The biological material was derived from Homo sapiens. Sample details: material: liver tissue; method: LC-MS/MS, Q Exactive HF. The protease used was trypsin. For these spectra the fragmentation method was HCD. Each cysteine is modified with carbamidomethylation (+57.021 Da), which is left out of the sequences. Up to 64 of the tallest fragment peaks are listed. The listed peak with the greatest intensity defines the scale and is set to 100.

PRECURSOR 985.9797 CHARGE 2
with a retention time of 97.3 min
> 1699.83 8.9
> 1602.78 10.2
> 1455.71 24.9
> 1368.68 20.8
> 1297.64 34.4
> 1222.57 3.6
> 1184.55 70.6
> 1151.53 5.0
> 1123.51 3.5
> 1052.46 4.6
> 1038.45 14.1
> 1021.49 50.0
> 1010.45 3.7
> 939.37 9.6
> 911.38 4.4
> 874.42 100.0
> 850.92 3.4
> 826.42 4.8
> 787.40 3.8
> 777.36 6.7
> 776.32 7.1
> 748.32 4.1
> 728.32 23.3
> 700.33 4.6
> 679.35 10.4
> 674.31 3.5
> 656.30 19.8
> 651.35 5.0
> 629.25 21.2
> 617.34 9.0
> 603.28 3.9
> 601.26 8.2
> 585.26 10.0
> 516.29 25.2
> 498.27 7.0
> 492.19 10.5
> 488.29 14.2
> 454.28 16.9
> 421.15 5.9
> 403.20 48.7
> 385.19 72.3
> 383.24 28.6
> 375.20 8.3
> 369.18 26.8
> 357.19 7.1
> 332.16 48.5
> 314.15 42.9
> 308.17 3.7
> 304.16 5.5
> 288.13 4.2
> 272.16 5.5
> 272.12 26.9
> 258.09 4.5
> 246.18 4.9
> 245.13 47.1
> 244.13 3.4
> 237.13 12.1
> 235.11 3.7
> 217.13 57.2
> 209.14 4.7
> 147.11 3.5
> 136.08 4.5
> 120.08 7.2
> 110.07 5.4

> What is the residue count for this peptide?
Number of residues: 16.

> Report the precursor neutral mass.
Computed: 1969.945 Da. Method: (m/z − 1.00728) × 2.

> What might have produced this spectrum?
(+43.01)-DIPFSAIYFPCYAHVK, 0.99

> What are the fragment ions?
m/z 110.07: imm(H)
m/z 120.08: imm(F)
m/z 136.08: imm(Y)
m/z 147.11: y1
m/z 209.14: int(HV-28)
m/z 217.13: int(PF-28)
m/z 235.11: int(FS)
m/z 237.13: int(HV)
m/z 244.13: a2
m/z 245.13: int(PF)
m/z 246.18: y2
m/z 258.09: int(PC)
m/z 272.12: b2
m/z 272.16: int(SAI)
m/z 308.17: int(AHV)
m/z 314.15: int(PFS-18)
m/z 332.16: int(PFS)
m/z 369.18: b3
m/z 383.24: y3
m/z 403.20: int(PFSA)
m/z 421.15: int(PCY)
m/z 454.28: y4
m/z 492.19: int(PCYA)
m/z 585.26: b5-18
m/z 603.28: b5
m/z 617.34: y5
m/z 629.25: int(PCYAH)
m/z 656.30: b6-18
m/z 674.31: b6
m/z 679.35: int(PFSAIY)
m/z 728.32: int(PCYAHV)
m/z 787.40: b7
m/z 874.42: y7
m/z 1021.49: y8
m/z 1184.55: y9
m/z 1297.64: y10
m/z 1368.68: y11
m/z 1455.71: y12
m/z 1602.78: y13
m/z 1699.83: y14

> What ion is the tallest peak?
m/z 874.42 represents y7, namely the last 7 residues (PCYAHVK), charge 1+.